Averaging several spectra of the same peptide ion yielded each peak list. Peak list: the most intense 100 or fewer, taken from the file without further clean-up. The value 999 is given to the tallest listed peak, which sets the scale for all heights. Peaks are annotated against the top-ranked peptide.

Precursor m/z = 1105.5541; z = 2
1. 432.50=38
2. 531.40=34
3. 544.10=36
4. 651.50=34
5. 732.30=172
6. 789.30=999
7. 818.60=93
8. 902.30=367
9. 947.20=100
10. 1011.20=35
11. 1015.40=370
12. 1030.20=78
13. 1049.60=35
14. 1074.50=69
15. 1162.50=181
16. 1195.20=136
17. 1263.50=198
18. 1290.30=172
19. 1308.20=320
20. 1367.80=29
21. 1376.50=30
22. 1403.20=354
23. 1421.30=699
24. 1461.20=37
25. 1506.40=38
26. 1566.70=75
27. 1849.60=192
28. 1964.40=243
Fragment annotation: 789.30 [y8] | 1421.30 [b12] | 1015.40 [y10] | 902.30 [y9] | 1308.20 [b11] | 1263.50 [y12] | 1849.60 [b17] | 1162.50 [y11] | 732.30 [y7] | 1290.30 [b11-H2O] | 1195.20 [b10] | 947.20 [b8] | 1030.20 [b9-H2O] | 1506.40 [y14-NH3] | 531.40 [y5]
Match: TNQLTEMETFLIGSNVADVK
ID confidence: 99%
Runners-up: n/a
Explained intensity: 79% | Cleavages seen: 8 of 19 | From protein: Probable clathrin heavy chain (chc1, Q10161) | Protein positions: 1176-1195 | Taxon: Schizosaccharomyces pombe | Order not fixed by the main ion series: T1-E8, S14-N15, V16-A17, D18-K20

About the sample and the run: Taxon: Schizosaccharomyces pombe. Fragmentation was carried out by CID. MS2 resolution: low (0.5 m/z tolerance).